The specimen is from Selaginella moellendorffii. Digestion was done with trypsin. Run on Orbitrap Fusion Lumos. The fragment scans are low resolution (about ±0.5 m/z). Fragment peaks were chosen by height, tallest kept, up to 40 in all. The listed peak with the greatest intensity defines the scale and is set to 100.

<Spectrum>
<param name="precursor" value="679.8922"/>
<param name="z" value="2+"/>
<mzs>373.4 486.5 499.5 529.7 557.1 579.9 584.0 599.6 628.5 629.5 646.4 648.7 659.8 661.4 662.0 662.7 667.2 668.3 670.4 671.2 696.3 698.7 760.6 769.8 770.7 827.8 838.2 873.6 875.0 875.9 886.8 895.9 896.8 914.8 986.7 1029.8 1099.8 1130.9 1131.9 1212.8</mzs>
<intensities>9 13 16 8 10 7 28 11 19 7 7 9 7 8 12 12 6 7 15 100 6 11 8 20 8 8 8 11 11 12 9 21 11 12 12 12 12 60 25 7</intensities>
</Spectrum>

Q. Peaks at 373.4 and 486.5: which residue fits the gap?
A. Spacing 113.1 -> leucine or isoleucine (L/I), residue mass 113.1.

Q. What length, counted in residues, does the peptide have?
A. It has 12 residues.

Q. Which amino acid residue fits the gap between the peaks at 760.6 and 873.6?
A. It works out to 113.0, which fits leucine or isoleucine (L/I) (residue mass 113.1).

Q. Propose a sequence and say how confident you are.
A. {"VETDSEVLLIIK": "secure, 99%"}

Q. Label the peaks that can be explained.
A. 373.4: y3; 486.5: y4; 557.1: y10-18^2; 599.6: y5; 661.4: b6; 671.2: prec-18^2; 698.7: y6; 760.6: b7; 827.8: y7; 873.6: b8; 914.8: y8; 986.7: b9; 1029.8: y9; 1099.8: b10; 1130.9: y10; 1131.9: y10+i; 1212.8: b11

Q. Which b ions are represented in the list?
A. b6, b7, b8, b9, b10 and b11.

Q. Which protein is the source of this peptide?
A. Uncharacterized protein (SELMODRAFT_231642, D8RHG2), residues 57 to 68; it is shared, with other genes numbering 1.

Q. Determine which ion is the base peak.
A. m/z 671.2: prec-18^2, the whole peptide after loss of water.

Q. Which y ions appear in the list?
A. y3, y4, y5, y6, y7, y8, y9 and y10.